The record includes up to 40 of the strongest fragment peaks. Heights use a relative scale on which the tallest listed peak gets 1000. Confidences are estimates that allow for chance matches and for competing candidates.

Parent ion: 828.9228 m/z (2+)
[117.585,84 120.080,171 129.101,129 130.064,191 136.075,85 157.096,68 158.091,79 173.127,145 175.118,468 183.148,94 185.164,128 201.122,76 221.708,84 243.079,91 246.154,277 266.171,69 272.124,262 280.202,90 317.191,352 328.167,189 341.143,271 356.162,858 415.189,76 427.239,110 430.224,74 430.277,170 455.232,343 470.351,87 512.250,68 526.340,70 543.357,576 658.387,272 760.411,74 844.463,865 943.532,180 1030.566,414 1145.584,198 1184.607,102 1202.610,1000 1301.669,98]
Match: C(+39.99)VIVGDSVWDLLAAR
Probability correct: 75%
Measured neutral mass: 1655.831 Da
Interpreted peaks: 129.101 int VG-CO, 157.096 int VG, 158.091 y(1)-NH3, 175.118 y(1), 243.079 b(2), 246.154 y(2), 272.124 int VGD, 317.191 y(3), 328.167 a(3), 356.162 b(3), 430.277 y(4), 455.232 b(4), 512.250 b(5), 526.340 y(5)-NH3, 543.357 y(5), 658.387 y(6), 844.463 y(7), 943.532 y(8), 1030.566 y(9), 1145.584 y(10), 1184.607 y(11)-H2O, 1202.610 y(11), 1301.669 y(12)

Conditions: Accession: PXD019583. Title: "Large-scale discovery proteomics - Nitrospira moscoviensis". The sample is from Nitrospira moscoviensis. Sample conditions: run type: fraction series; strain: M-1; genome: NZ_CP011801.1; material: cells; medium: NOB mineral salts medium with nitrite; setting: membrane bioreactor, steady state; extract: soluble protein fraction, high pH reversed-phase fractionated; fraction: high pH fraction 6. The proteins underwent trypsin digestion. Note that the instrument was Q Exactive.